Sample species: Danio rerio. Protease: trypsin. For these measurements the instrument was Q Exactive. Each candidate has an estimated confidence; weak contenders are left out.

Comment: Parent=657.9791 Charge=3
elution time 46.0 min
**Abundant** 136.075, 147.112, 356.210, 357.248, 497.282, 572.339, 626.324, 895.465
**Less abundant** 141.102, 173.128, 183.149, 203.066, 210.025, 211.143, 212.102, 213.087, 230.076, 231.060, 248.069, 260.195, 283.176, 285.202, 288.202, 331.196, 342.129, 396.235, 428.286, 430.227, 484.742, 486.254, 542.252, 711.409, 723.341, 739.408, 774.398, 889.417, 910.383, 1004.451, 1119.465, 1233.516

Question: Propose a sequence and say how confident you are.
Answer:
1. RKPDEINDDDDSGSAPLK (almost certain)

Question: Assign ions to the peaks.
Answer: {"147.112": "y1", "183.149": "int PL-28", "203.066": "int DS", "211.143": "int PL", "213.087": "int PD", "230.076": "int ND", "231.060": "int DD", "260.195": "y2", "285.202": "b2", "342.129": "int PDE", "357.248": "y3", "428.286": "y4", "484.742": "b8(2+)", "497.282": "b4", "542.252": "b9(2+)", "572.339": "y6", "626.324": "b5", "711.409": "a6", "739.408": "b6", "774.398": "y8", "889.417": "y9", "1004.451": "y10", "1233.516": "y12"}